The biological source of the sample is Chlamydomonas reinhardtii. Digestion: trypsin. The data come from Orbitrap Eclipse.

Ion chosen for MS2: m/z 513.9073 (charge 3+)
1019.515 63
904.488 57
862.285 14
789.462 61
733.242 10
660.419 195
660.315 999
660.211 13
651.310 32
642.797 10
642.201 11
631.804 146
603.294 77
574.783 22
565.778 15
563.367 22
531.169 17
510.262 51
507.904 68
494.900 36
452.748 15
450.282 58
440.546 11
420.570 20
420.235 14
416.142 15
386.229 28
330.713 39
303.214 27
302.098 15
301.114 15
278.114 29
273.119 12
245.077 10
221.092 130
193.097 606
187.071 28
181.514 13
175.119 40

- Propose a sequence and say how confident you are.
  * GYGGGEDDEPIFKR [99%]

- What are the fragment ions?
  175.119 y1; 187.071 GE internal; 193.097 a2; 221.092 b2; 245.077 ED internal; 278.114 b3; 301.114 GGGE internal; 302.098 GED internal; 303.214 y2; 330.713 y5++; 386.229 y6-H2O++; 440.546 y12+++; 450.282 y3; 452.748 y7++; 494.900 y13+++; 507.904 precursor-H2O+++; 510.262 y8++; 563.367 y4; 565.778 y9-H2O++; 574.783 y9++; 603.294 y10++; 631.804 y11++; 651.310 y12-H2O++; 660.315 y12++; 660.419 y5; 733.242 b8-H2O; 789.462 y6; 862.285 b9-H2O; 904.488 y7; 1019.515 y8